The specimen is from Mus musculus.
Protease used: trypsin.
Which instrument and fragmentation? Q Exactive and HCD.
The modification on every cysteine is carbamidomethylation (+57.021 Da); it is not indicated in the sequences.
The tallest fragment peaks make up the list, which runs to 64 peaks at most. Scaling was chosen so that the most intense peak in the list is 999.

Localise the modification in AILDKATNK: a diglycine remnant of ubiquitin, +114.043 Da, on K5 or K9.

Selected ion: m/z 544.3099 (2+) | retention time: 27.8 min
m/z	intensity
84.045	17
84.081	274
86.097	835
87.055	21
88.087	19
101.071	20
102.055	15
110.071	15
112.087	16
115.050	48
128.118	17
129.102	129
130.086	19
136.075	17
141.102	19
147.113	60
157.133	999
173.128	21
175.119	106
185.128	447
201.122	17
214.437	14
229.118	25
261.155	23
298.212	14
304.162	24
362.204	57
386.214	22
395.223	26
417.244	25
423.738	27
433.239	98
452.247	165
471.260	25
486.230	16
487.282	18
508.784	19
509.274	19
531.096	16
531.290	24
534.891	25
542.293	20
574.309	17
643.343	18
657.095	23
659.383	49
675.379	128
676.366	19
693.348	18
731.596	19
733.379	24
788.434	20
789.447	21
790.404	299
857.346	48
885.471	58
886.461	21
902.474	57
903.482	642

Evidence: y1 at 147.113, y3 at 362.204 and y4 at 433.239. Fits K5. Does not fit K9. The modification sits at K5, so the peptide is AILDK[+114.0429]ATNK.

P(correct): 99%
Marked peaks: [(147.113, "y1"), (261.155, "y2"), (362.204, "y3"), (433.239, "y4"), (675.379, "y5"), (790.404, "y6"), (903.482, "y7"), (452.247, "y7++"), (508.784, "y8++"), (185.128, "b2"), (298.212, "b3"), (471.260, "b8++"), (129.102, "y1-H2O"), (130.086, "y1-NH3"), (885.471, "y7-H2O"), (886.461, "y7-NH3"), (157.133, "a2"), (201.122, "int LD-CO"), (229.118, "int LD"), (542.293, "int LDK[+114.0429]A"), (84.081, "K-NH3 immonium"), (86.097, "L/I immonium"), (87.055, "N immonium")]